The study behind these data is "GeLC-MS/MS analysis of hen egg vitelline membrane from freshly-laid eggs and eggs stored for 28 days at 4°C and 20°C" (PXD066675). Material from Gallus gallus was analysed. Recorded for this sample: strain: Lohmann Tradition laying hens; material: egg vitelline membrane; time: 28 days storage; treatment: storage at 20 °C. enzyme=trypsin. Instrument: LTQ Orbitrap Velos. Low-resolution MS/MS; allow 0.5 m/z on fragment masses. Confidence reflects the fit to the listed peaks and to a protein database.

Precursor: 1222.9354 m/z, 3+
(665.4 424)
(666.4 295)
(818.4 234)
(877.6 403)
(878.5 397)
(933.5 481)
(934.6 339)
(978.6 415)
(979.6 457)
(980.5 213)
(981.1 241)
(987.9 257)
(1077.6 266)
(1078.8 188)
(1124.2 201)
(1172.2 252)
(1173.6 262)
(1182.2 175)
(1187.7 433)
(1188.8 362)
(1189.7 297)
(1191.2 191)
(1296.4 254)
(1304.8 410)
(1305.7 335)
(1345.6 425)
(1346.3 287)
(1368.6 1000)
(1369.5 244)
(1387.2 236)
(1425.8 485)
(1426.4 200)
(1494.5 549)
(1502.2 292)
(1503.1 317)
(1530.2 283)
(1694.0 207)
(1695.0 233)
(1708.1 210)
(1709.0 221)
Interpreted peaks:
  665.4 y5
  877.6 y7
  978.6 y8
  1077.6 y9
  1304.8 y11
  1708.1 y15
  987.9 y17++
  818.4 b8
  933.5 b9
  1694.0 b17
  1182.2 b23++
  1345.6 b26++
  1187.7 y10-H2O
  934.6 b9 13C
  1078.8 y9 13C
  1188.8 y10-H2O 13C
  1305.7 y11 13C
  1695.0 b17 13C
  1709.0 y15 13C
Assignment: HSSLNAAHN(+0.98)TVTFAAGLHEC(+57.02)GSVVQVTPDTLIYR
Reliability: 55%
Close rivals: HSSLN(+0.98)AAHNTVTFAAGLHEC(+57.02)GSVVQVTPDTLIYR (15%)